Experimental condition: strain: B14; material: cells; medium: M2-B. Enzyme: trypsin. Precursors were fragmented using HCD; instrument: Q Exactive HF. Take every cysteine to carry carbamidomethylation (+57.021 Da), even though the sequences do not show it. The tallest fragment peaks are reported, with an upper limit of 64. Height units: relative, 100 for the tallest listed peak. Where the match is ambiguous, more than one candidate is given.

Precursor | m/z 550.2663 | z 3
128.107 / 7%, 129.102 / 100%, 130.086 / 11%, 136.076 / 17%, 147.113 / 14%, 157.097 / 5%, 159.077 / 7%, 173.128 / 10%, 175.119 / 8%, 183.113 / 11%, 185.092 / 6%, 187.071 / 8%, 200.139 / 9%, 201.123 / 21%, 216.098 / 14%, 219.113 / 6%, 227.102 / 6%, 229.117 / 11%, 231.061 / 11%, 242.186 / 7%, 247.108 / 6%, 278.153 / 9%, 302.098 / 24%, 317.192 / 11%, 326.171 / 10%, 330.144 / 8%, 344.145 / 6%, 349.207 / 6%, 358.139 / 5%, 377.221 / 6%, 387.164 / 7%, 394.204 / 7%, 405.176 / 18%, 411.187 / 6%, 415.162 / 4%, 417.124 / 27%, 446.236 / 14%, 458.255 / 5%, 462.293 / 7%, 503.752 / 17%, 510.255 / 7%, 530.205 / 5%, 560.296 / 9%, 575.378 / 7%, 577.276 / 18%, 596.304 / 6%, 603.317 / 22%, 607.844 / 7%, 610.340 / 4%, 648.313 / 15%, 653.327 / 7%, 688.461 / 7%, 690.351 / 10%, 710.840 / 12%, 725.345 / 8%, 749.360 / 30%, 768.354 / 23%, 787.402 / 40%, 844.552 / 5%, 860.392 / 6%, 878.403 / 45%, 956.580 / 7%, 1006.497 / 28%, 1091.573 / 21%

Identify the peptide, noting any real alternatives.
IDDADIKETAMEAAR (very strong, 99%)

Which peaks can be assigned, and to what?
175.119 -> y1; 201.123 -> a2; 229.117 -> b2; 302.098 -> int(DDA); 317.192 -> y3; 344.145 -> b3; 417.124 -> int(DDAD); 446.236 -> y4; 503.752 -> y9++; 530.205 -> b5; 560.296 -> y10++; 577.276 -> y5; 648.313 -> y6; 653.327 -> y12++; 710.840 -> y13++; 749.360 -> y7; 768.354 -> y14++; 860.392 -> y8-H2O; 878.403 -> y8; 1006.497 -> y9
Another precursor seems to contribute: AANGVIIITTK (2+, m/z 550.84): 147.113 -> y1; 349.207 -> y3; 462.293 -> y4; 575.378 -> y5; 688.461 -> y6; 844.552 -> y8